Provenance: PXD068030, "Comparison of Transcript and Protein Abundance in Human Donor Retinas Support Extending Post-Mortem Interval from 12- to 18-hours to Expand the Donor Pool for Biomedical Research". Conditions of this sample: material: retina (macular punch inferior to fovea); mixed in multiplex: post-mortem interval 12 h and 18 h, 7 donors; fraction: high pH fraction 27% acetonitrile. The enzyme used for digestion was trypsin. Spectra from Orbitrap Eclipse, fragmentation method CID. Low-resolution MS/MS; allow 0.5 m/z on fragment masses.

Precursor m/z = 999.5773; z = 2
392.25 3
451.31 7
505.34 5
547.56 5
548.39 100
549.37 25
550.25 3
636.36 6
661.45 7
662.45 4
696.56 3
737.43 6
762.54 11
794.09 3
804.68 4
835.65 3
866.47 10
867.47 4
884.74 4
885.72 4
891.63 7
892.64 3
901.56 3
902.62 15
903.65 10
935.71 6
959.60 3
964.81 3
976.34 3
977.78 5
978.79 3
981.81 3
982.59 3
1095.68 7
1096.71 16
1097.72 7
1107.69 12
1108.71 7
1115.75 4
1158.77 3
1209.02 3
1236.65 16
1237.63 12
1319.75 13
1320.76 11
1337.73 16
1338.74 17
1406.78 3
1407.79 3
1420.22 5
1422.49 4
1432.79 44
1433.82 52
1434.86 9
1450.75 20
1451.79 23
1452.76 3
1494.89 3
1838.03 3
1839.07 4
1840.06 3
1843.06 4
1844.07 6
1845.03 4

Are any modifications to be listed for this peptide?
Yes. To report: a TMTpro tag on the N-terminus and a TMTpro tag on K12.

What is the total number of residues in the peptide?
A total of 12 residues.

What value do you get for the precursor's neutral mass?
1997.140 Da [(m/z − 1.00728) × 2].

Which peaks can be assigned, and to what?
y1 +K[TMTpro] (451.31), y2 +P (548.39), y3 +I (661.45), y4 +T (762.54), y5 +E (891.63), b1 +[TMTpro]-S (392.25), b2 +I (505.34), b3 +M (636.36), b4 +T (737.43), b5 +E (866.47), b7 +QL (1107.69), b8 +E (1236.65), b9 +T (1337.73), b10 +I (1450.75), y7-NH3 (1115.75), b9-H2O (1319.75), b10-H2O (1432.79), b10-NH3 (1433.82), y2+i (549.37), b5+i (867.47), y5+i (892.64), b7+i (1108.71), b8+i (1237.63), b9-H2O+i (1320.76), b10-NH3+i (1434.86)

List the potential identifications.
[TMTpro]-SIMTEQLETIPK[TMTpro], probability 99%

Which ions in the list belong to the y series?
y1, y2, y3, y4 and y5.

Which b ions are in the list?
b1, b2, b3, b4, b5, b7, b8, b9 and b10.

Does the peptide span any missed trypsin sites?
Count: 0.

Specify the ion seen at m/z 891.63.
The ion y5 accounts for m/z 891.63: the last 5 residues (ETIPK), charge 1+.